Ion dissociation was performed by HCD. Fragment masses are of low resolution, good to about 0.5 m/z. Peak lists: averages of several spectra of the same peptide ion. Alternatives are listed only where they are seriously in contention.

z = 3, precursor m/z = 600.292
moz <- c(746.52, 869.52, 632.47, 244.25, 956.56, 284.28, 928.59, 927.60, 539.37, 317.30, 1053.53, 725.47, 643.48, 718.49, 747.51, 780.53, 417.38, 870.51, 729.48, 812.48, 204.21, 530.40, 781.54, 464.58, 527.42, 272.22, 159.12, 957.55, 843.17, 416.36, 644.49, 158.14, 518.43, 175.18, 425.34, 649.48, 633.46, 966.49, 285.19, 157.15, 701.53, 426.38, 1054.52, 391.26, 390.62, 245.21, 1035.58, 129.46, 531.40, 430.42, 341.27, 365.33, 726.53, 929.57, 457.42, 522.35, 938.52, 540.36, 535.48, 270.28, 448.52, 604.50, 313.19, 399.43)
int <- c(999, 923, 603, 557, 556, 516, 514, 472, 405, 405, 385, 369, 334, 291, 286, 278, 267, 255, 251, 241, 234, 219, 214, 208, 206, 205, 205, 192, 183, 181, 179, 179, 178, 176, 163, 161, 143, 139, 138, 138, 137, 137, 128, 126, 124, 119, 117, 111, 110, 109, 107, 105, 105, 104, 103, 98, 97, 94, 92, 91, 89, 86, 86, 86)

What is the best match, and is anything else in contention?
RLFTNNPSGSWNSYR, near certain, 99%

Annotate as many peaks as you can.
{"y1 +R": 175.18, "y3 +SY": 425.34, "y4 +N": 539.37, "y5 +W": 725.47, "y6 +S": 812.48, "y7 +G": 869.52, "y8 +S": 956.56, "y9 +P": 1053.53, "y9^2": 527.42, "b2 +RL": 270.28, "b3 +F": 417.38, "b4 +T": 518.43, "b5 +N": 632.47, "b6 +N": 746.52, "y4-17": 522.35, "y9-18": 1035.58, "b6-17": 729.48, "a5": 604.50, "a6": 718.49, "imm W": 159.12, "y4 13C": 540.36, "b5 13C": 633.46, "y5 13C": 726.53, "b6 13C": 747.51, "y7 13C": 870.51, "y8 13C": 957.55, "y9 13C": 1054.52}

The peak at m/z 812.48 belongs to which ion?
m/z 812.48 = y6; the last 6 residues (SWNSYR), charge 1+.

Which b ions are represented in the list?
b2, b3, b4, b5 and b6.

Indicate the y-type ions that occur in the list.
y1, y3, y4, y5, y6, y7, y8 and y9.